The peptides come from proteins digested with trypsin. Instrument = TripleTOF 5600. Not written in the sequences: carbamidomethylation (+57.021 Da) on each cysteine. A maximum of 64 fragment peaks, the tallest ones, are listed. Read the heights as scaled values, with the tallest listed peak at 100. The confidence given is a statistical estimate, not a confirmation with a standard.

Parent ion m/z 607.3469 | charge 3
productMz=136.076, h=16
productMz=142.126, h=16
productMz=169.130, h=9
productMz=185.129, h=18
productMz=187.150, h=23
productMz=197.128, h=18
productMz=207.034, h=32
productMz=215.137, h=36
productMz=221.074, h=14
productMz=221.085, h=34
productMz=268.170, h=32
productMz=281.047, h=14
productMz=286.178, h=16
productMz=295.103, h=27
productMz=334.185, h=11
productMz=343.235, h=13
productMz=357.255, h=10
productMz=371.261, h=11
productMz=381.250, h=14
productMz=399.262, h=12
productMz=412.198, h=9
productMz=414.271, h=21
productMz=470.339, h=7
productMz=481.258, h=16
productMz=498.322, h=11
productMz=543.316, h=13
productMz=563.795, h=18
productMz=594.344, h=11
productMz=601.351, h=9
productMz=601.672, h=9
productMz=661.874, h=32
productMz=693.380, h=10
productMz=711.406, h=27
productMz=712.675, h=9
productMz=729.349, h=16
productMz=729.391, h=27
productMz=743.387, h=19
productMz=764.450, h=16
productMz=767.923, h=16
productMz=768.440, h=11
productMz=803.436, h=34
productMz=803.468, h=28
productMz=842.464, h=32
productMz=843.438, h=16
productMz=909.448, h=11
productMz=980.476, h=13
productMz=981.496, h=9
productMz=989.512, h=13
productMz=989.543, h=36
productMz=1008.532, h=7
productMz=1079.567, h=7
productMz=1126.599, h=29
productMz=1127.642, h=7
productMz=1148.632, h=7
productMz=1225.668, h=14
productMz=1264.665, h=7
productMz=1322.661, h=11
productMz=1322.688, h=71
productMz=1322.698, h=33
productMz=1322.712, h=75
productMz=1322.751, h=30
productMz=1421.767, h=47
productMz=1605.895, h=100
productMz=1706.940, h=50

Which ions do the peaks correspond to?
357.255 y3 +PIK
743.387 y7
842.464 y8 +V
989.543 y9 +F
1126.599 y10 +H
563.795 y10^2+
1225.668 y11 +V
1322.712 y12 +P
1421.767 y13 +V
711.406 y13^2+
767.923 y14^2+ +I
1605.895 y15 +A
803.468 y15^2+
1706.940 y16 +T
215.137 b2 +LT
286.178 b3 +A
399.262 b4 +I
498.322 b5 +V
197.128 b2-18
268.170 b3-18
381.250 b4-18
601.351 parent-18^3+
601.672 parent-17^3+
185.129 internal AI
334.185 internal PVH
481.258 internal PVHF

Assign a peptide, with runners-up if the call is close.
LTAIVPVHFVGEEAPIK
Confidence: secure, 99%
Other contenders: none in contention

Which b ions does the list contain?
b2, b3, b4 and b5.

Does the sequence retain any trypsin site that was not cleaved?
No.

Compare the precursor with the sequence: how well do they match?
Error in ppm: -3.0 (calculated m/z 607.3487).